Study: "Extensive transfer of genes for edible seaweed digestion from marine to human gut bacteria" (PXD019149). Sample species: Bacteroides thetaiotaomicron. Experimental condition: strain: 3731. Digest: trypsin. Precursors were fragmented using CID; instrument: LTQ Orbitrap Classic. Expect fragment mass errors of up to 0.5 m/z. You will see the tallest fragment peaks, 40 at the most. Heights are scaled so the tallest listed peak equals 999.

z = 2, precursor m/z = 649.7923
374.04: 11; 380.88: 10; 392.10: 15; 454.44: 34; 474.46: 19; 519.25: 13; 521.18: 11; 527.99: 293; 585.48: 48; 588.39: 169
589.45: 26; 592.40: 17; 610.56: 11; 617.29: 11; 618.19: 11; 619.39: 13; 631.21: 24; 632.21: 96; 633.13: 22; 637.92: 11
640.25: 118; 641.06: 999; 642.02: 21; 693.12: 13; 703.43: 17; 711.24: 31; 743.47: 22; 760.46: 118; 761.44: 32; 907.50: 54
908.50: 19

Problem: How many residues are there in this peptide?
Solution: The peptide is 12 residues long.

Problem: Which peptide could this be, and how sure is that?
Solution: EDFFGDNGGGKR, very high

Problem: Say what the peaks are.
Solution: 641.06: p-H2O 2+, 527.99: y10 2+, 588.39: y6, 760.46: y8, 907.50: y9, 585.48: y11 2+, 454.44: y9 2+, 761.44: y8 isotope, 711.24: b6, 589.45: y6 isotope, 743.47: y8-NH3, 908.50: y9 isotope

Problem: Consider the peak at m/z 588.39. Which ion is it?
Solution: m/z 588.39 = y6; the last 6 residues (NGGGKR), charge 1+.

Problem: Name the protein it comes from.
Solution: Porin family protein (DW011_22290, A0A173TQS5), residues 126 to 137.